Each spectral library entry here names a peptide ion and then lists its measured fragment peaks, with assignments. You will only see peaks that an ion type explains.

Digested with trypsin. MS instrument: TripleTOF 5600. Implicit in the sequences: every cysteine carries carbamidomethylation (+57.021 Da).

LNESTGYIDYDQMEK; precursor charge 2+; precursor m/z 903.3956
1261.535=1000 y10, 928.362=954 y7, 1041.460=538 y8, 1449.610=492 y12,
813.349=376 y6, 228.133=335 b2, 1204.513=283 y9, 1362.592=276 y11,
357.174=261 b3, 650.287=260 y5, 1578.657=189 y13, 748.323=156 b7-NH3,
535.251=146 y4, 244.092=144 internal NE, 444.215=130 b4, 765.337=130 b7,
211.110=115 b2-NH3, 518.226=102 y4-NH3, 258.141=101 y2-H2O, 407.200=101 y3,
545.256=101 b5, 993.446=101 b9, 1560.626=79 y13-H2O, 147.112=72 y1,
527.248=72 b5-H2O
Conf.: very high

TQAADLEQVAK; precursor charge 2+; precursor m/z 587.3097
944.501=1000 y9, 230.113=620 b2, 873.479=462 y8, 802.432=301 y7,
258.108=236 internal EQ, 301.150=180 b3, 429.197=130 internal ADLE, 574.319=129 y5,
687.410=129 y6, 578.794=86 prec-NH3 2+, 372.189=77 b4, 213.086=72 b2-NH3,
218.146=57 y2, 129.104=57 y1-H2O, 147.114=57 y1, 202.117=57 a2,
229.120=57 internal DL, 428.258=57 y4-NH3, 445.276=57 y4, 1027.505=43 b10,
855.469=29 y8-H2O
Conf.: very high

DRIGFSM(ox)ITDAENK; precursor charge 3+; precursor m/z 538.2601
677.308=1000 y6, 823.372=819 b7, 658.333=744 b6-H2O, 576.258=665 y5,
561.312=468 a5, 589.305=457 b5, 676.340=417 b6, 255.107=338 b2-NH3,
790.379=312 y7, 261.155=280 y2, 442.243=268 b4, 461.235=245 y4,
648.343=232 a6, 120.081=193 Imm-F, 129.101=193 y1-H2O, 759.379=184 b7-CH4SO,
659.314=173 b6-NH3, 215.139=171 internal IT, 532.252=162 prec-H2O 3+, 936.466=159 b8,
272.136=158 b2, 244.134=131 y2-NH3, 403.188=109 b7-H2O 2+, 357.224=105 a3,
385.221=101 b3, 390.198=96 y3, 444.206=79 y4-NH3, 1088.536=74 b10-CH4SO,
147.114=70 y1, 425.211=66 b4-NH3, 372.184=66 y3-H2O, 772.380=53 y7-H2O,
872.463=39 b8-CH4SO
Conf.: very high

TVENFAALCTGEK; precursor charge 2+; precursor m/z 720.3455
849.414=1000 y8, 1239.575=744 y11, 173.129=512 a2, 707.339=421 y6,
594.267=326 y5, 1110.506=233 y10, 333.174=224 y3, 778.376=186 y7,
574.256=140 b5-NH3, 591.277=140 b5, 828.437=93 b8-H2O
Conf.: very high

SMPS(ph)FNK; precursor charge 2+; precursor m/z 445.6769
574.297=1000 y5-H3PO4, 191.085=348 a2, 672.269=210 y5, 336.644=210 y5 2+,
129.102=183 y1-H2O, 219.080=115 b2, 261.160=80 y2, 120.079=73 Imm-F,
130.086=65 y1-NH3, 244.125=52 y2-NH3, 147.113=50 y1, 408.226=38 y3,
575.220=15 y4
Conf.: very high